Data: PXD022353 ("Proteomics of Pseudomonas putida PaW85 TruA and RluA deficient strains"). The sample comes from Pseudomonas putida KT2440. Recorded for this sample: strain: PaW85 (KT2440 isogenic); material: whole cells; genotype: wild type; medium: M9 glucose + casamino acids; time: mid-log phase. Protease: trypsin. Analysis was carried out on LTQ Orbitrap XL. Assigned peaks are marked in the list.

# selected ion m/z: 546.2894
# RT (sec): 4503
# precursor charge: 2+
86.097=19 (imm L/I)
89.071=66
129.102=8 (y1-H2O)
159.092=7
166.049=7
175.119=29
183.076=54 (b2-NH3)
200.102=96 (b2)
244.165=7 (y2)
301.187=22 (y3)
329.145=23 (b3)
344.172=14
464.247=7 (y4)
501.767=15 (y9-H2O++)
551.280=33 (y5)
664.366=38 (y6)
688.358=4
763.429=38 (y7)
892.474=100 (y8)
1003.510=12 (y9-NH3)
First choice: AQEVISYGPK (prob. 99%)
PTMs: none | Molecular formula: C49H78N12O16 | Error: -1.5 ppm | Share of listed intensity explained: 79% | Bond coverage: 7 of 9